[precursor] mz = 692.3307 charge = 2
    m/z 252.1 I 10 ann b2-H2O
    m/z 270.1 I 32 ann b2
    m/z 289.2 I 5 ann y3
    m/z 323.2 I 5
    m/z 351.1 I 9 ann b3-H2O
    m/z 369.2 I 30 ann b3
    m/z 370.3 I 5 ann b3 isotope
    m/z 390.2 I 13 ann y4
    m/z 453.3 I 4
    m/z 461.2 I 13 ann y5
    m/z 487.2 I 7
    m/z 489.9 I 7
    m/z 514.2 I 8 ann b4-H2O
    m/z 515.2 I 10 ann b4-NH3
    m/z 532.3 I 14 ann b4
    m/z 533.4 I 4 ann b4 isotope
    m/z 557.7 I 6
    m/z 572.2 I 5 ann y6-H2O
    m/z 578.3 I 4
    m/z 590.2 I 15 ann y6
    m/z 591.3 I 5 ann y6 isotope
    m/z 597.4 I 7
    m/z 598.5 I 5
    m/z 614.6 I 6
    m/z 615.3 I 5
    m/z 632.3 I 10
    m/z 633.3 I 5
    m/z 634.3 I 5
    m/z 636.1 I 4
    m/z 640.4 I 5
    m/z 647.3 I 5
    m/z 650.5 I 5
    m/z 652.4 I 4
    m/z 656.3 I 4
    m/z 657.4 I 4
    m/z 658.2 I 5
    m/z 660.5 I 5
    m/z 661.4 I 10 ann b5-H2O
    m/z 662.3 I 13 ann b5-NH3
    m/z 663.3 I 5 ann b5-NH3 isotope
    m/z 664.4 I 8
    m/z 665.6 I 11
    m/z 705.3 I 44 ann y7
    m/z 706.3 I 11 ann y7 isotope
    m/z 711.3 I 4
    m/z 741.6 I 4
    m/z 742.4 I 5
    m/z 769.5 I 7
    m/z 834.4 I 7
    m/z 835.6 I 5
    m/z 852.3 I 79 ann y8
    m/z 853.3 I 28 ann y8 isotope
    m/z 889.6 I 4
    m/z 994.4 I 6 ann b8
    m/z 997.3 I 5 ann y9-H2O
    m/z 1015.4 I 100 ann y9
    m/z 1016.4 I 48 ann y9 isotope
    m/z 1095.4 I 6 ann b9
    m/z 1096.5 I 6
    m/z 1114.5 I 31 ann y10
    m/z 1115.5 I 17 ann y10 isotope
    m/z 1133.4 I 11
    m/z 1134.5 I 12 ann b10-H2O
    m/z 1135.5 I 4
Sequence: (+42.01)-INVYFDEATGGR
P(correct): 50%
Neutral mass: 1382.647 Da

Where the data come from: The sample was taken from Trypanosoma cruzi Dm28c. Conditions of this sample: strain: Dm28c; treatment: pull-down bait TcSub2. Digest: trypsin. The instrument was LTQ Orbitrap XL ETD. Expect fragment mass errors of up to 0.5 m/z.